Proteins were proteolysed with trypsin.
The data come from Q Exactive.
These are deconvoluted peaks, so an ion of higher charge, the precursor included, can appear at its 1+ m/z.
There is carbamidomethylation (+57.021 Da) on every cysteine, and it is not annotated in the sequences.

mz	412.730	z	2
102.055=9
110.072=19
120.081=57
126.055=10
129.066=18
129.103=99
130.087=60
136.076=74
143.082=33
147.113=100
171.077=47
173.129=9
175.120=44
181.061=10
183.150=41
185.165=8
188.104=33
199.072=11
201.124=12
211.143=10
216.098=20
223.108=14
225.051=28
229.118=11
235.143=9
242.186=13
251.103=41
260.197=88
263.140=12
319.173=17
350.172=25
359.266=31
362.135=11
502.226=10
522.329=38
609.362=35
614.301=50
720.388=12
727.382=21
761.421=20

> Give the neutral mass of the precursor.
Using (m/z − 1.00728) × 2, the mass is 823.445 Da.

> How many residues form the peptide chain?
7 amino acid residues.

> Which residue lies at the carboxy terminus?
K = lysine.

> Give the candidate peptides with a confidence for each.
NTSYVLK - 0.99

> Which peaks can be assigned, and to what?
147.11: y1, 260.20: y2, 359.27: y3, 522.33: y4, 609.36: y5, 216.10: b2, 129.10: y1-H2O, 130.09: y1-NH3, 242.19: y2-H2O, 199.07: b2-NH3, 188.10: a2, 223.11: int. SY-CO, 235.14: int. YV-CO, 251.10: int. SY, 263.14: int. YV, 350.17: int. SYV, 136.08: imm(Y)